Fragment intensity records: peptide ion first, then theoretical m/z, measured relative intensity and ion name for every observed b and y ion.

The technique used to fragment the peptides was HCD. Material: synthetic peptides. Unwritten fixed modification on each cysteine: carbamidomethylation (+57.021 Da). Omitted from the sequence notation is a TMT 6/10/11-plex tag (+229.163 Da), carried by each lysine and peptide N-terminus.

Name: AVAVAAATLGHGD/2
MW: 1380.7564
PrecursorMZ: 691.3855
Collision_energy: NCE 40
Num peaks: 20
191.066 10 y2
301.207 420 b1
328.125 819 y3
385.147 300 y4
400.276 450 b2
471.313 829 b3
498.231 80 y5
570.381 899 b4
596.356 20 b11 2+
599.278 50 y6
624.867 20 b12 2+
641.418 999 b5
670.315 20 y7
712.456 749 b6
741.353 20 y8
783.493 549 b7
812.390 20 y9
884.540 330 b8
997.624 20 b9
1054.646 150 b10

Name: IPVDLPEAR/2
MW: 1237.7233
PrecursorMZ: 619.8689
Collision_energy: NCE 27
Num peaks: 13
175.119 80 y1
246.156 450 y2
343.254 999 b1
448.745 30 y8 2+
472.251 30 y4
539.375 20 b3
585.336 759 y5
654.402 649 b4
700.362 10 y6
767.486 70 b5
896.484 529 y8
993.582 130 b7
1064.619 20 b8

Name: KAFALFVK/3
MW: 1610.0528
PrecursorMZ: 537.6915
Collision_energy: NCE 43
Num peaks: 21
294.218 310 b1 2+
329.736 509 b2 2+
376.276 829 y1
403.270 999 b3 2+
403.771 340 y5 2+
438.789 849 b4 2+
475.344 460 y2
495.331 629 b5 2+
568.865 210 b6 2+
587.428 190 b1
618.399 30 b7 2+
622.413 549 y3
658.465 120 b2
735.497 180 y4
805.534 290 b3
806.534 250 y5
876.571 350 b4
953.602 80 y6
989.655 180 b5
1024.639 120 y7
1136.723 80 b6

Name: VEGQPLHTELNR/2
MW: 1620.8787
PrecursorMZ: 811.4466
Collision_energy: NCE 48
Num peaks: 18
175.119 410 y1
289.162 90 y2
329.239 490 b1
402.246 240 y3
458.281 440 b2
495.782 40 b7 2+
515.303 380 b3
531.289 90 y4
546.306 20 b8 2+
632.336 110 y5
643.361 999 b4
740.414 140 b5
769.395 60 y6
853.498 200 b6
882.479 20 y7
979.532 70 y8
1164.612 60 y10
1293.655 20 y11

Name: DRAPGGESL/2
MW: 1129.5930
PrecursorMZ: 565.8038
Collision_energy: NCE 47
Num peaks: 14
132.102 973 y1
219.134 999 y2
345.197 552 b1
363.708 131 b5 2+
392.219 263 b6 2+
456.740 447 b7 2+
500.256 237 b8 2+
501.298 421 b2
559.272 552 y6
572.335 79 b3
630.309 79 y7
783.431 105 b6
786.410 315 y8
912.474 79 b7

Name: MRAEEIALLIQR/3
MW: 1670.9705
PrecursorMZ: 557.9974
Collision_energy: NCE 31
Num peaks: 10
175.119 400 y1
423.721 400 b5 2+
515.781 400 b7 2+
529.346 400 y4
572.323 999 b8 2+
628.865 799 b9 2+
642.430 400 y5
685.407 200 b10 2+
713.467 400 y6
826.551 200 y7

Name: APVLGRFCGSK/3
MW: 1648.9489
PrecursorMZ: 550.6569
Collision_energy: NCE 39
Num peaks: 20
301.207 849 b1
340.684 60 y4 2+
376.276 210 y1
412.271 170 b6 2+
414.218 30 y5 2+
463.308 150 y2
485.805 20 b7 2+
492.268 10 y6 2+
497.328 390 b3
520.329 519 y3
520.779 60 y7 2+
565.821 30 b8 2+
577.321 100 y8 2+
610.413 170 b4
626.855 40 y9 2+
637.847 20 b10 2+
667.434 60 b5
675.382 999 y10 2+
680.360 250 y4
827.428 170 y5

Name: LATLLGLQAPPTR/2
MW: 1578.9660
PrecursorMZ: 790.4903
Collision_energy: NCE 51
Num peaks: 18
175.119 589 y1
276.167 40 y2
343.254 959 b1
373.219 130 y3
414.291 809 b2
470.272 470 y4
515.339 999 b3
541.309 110 y5
628.423 629 b4
669.368 30 y6
741.507 260 b5
782.452 20 y7
798.529 470 b6
839.473 50 y8
911.613 40 b7
952.557 30 y9
1166.689 10 y11
1237.726 20 y12